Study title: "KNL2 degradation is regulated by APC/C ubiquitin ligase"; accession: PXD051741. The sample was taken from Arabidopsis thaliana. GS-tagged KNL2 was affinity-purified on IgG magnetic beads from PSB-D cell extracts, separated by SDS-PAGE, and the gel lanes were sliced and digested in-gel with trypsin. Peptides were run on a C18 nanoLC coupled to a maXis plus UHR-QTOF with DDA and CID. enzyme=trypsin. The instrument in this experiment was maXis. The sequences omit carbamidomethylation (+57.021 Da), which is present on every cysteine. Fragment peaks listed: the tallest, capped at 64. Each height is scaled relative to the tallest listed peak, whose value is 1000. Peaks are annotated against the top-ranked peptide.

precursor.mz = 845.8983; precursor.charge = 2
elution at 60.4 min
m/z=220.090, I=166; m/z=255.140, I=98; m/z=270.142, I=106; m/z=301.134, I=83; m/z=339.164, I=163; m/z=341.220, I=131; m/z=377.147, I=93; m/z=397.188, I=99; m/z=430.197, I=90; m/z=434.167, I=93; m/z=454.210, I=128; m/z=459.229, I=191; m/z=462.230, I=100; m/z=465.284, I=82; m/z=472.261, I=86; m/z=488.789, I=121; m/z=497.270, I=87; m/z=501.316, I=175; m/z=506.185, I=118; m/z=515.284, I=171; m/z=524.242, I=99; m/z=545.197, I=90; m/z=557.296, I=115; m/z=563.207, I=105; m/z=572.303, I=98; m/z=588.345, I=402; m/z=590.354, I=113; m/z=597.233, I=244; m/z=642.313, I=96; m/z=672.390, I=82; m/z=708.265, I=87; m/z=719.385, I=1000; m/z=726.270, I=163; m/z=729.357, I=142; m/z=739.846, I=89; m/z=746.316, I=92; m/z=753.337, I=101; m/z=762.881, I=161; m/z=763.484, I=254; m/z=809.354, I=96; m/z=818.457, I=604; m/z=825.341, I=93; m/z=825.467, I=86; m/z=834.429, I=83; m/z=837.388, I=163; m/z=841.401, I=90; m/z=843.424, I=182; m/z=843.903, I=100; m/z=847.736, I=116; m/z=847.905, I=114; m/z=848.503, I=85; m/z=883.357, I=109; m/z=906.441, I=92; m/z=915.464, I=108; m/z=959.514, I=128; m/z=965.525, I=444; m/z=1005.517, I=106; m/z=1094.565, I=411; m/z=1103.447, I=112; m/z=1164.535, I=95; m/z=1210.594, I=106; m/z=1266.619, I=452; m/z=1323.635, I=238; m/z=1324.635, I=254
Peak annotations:
501.316: y4+
588.345: y5+ +S
719.385: y6+ +M
818.457: y7+ +V
965.525: y8+ +F
1094.565: y9+ +E
1266.619: y11+ +GD
1323.635: y12+ +G
597.233: b6+
726.270: b7+ +E
1103.447: b10+ +FVM
708.265: b7-H2O+
837.388: parent-NH3++
377.147: int. FGGD
1324.635: y12+ isotope
Peptide call: YGFGGDEFVMSNLVR, probability 99%
Mods: none
Formula: C76H111N19O23S
Precursor error: -0.0 ppm
Intensity explained: 47%
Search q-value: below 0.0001
Measured neutral mass: 1689.782 Da